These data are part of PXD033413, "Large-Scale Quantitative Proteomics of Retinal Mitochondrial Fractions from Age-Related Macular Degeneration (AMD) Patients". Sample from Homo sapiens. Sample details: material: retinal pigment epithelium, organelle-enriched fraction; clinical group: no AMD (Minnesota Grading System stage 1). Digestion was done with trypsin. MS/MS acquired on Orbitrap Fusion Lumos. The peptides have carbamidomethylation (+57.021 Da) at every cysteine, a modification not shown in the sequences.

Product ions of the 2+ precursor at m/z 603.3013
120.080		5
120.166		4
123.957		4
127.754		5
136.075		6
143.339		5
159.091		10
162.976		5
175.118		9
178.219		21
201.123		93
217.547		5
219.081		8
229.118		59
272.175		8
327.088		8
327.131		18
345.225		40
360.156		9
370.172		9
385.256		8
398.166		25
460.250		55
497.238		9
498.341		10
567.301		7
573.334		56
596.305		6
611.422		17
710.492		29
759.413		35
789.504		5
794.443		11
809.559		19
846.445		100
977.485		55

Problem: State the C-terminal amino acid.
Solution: R, arginine.

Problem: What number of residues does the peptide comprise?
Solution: It contains 10 residues.

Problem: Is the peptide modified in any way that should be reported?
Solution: Yes. On the peptide: deamidation on N7.

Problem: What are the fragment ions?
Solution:
| m/z | ion |
|---|---|
| 846.45 | y7 |
| 201.12 | a2 |
| 229.12 | b2 |
| 573.33 | y5 |
| 460.25 | y4 |
| 977.49 | y8 |
| 345.23 | y3 |
| 759.41 | y6 |
| 159.09 | W immonium |
| 175.12 | y1 |
| 360.16 | b3 |
| 219.08 | internal-MS |

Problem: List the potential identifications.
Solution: DLMSWIN[Deamidated]GIR 99%

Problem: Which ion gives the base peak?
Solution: At m/z 846.445: y7, corresponding to the last 7 residues (SWINGIR), charge 1+.